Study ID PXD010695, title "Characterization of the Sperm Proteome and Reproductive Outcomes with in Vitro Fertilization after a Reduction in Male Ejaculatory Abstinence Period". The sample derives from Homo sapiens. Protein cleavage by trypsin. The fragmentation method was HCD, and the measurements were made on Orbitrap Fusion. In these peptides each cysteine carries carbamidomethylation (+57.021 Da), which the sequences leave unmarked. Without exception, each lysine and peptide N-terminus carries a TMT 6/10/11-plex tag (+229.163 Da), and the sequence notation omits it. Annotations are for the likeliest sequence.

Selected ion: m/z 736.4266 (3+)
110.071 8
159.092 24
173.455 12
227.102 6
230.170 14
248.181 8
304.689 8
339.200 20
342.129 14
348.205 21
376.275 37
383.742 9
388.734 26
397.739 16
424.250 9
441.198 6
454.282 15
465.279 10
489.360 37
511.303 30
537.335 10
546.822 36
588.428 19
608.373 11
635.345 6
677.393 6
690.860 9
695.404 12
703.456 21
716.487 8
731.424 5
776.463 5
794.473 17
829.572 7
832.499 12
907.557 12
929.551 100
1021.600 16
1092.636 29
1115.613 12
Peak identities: 376.275 is y1 | 489.360 is y2 | 588.428 is y3 | 703.456 is y4 | 832.499 is y5 | 929.551 is y6 | 465.279 is y6²⁺ | 424.250 is b2 | 537.335 is b3 | 608.373 is b4 | 304.689 is b4²⁺ | 695.404 is b5 | 348.205 is b5²⁺ | 794.473 is b6 | 397.739 is b6²⁺ | 907.557 is b7 | 454.282 is b7²⁺ | 1021.600 is b8 | 511.303 is b8²⁺ | 1092.636 is b9 | 546.822 is b9²⁺ | 677.393 is b5-H2O | 339.200 is b5-H2O²⁺ | 776.463 is b6-H2O | 388.734 is b6-H2O²⁺ | 227.102 is PE internal | 342.129 is PED internal | 441.198 is PEDV internal | 110.071 is H immonium | 159.092 is W immonium | 230.170 is cleaved tag
Plausible peptides:
#1 GHIASVLNAWPEDVIK (0.99)
Modifications: only the fixed ones
Calculated monoisotopic mass: 2206.2516 Da
Matched intensity: 89%
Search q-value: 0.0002
Taxon: Homo sapiens
Order not fixed by the main ion series: G1-H2